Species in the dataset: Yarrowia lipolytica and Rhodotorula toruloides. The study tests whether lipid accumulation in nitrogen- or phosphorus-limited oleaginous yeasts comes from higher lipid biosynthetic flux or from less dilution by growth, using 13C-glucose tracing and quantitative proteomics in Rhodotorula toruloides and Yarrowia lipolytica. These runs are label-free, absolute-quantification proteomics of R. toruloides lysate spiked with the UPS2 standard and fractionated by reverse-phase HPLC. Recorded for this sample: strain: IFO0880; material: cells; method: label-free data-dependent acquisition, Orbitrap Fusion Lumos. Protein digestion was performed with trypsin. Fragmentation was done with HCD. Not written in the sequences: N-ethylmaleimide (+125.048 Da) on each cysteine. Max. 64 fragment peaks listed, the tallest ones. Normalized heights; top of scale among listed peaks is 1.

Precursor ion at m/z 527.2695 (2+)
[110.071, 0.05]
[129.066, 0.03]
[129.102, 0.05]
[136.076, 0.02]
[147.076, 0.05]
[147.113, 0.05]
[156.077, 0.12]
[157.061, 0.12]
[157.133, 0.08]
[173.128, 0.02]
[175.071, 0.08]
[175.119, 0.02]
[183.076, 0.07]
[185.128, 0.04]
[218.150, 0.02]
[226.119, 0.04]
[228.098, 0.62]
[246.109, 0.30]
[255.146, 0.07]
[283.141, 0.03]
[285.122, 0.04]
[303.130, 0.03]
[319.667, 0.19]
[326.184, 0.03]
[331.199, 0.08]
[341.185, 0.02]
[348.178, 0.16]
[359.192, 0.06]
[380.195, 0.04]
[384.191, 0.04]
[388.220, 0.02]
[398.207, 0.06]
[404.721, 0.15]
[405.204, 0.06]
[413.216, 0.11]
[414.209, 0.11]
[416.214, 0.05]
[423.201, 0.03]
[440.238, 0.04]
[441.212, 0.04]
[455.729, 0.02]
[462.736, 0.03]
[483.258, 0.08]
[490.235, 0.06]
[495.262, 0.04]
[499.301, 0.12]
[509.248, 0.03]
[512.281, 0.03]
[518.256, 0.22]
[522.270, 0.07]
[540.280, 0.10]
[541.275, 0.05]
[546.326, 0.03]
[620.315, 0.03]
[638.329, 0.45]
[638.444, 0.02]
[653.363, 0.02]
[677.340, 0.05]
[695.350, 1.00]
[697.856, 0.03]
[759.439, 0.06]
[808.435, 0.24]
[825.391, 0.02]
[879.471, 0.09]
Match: SSALGPQSAVH
P(correct): 0.99
Mods: none; Theoretical neutral mass: 1052.5251 Da; Error: -0.6 ppm; Cleavages seen: 9 of 10; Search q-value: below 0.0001; Neutral mass: 1052.524 Da; Cleavage: one end was not made by the enzyme; Residues whose order the peaks leave open: none
Interpreted peaks:
695.350 → y7
228.098 → b3-H2O
638.329 → y6
246.109 → b3
808.435 → y8
319.667 → y6²⁺
348.178 → y7²⁺
404.721 → y8²⁺
156.077 → y1
157.061 → b2-H2O
413.216 → y4
879.471 → y9
331.199 → a4
157.133 → AL-CO internal
483.258 → PQSAV internal
175.071 → b2
255.146 → y2
359.192 → b4
398.207 → b5-H2O
677.340 → y7-H2O
110.071 → H immonium
416.214 → b5
147.076 → a2
541.275 → y5
440.238 → y9²⁺
226.119 → PQ internal
384.191 → PQSA internal
185.128 → AL internal
495.262 → b6-H2O
326.184 → y3
620.315 → y6-H2O
283.141 → GPQ internal
388.220 → a5
341.185 → b4-H2O